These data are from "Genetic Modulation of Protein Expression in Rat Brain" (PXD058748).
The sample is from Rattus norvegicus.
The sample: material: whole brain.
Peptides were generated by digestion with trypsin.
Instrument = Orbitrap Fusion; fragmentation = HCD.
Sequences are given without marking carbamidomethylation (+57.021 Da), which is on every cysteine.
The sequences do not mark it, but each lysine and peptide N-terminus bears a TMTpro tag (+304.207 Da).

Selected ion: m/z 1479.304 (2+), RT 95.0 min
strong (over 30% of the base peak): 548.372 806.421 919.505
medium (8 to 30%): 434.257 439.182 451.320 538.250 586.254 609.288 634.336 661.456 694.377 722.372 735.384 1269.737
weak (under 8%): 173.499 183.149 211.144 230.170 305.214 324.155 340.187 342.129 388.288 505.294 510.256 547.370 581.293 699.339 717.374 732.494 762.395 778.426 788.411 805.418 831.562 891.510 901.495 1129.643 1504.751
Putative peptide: EAETALPIEMDLAPPEDVALPK
Confidence in the match: 99%
Other possibilities: -
Mods: only the fixed ones | Monoisotopic mass: 2956.5964 Da | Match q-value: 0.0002 | Protein: Microtubule-associated protein 4 (Map4, Q5M7W5) | Position in protein: 354-375 | Order taken from the database: P7-I8, E9-D11, L12-A13, P14-D17
Peak labels:
183.15 → internal LP-CO
211.14 → internal LP
305.21 → whole tag
324.16 → internal PPE
340.19 → internal PIE
342.13 → internal PED
434.26 → b1+
439.18 → internal PPED
451.32 → y1+
505.29 → b2+
538.25 → internal PPEDV
548.37 → y2+
586.25 → internal PIEMD
609.29 → internal PPEDVA
634.34 → b3+
661.46 → y3+
699.34 → internal PIEMDL
717.37 → b4-H2O+
732.49 → y4+
735.38 → b4+
778.43 → a5+
788.41 → b5-H2O+
806.42 → b5+
831.56 → y5+
891.51 → a6+
901.50 → b6-H2O+
919.51 → b6+
1129.64 → b8+
1269.74 → y9+
1504.75 → b11+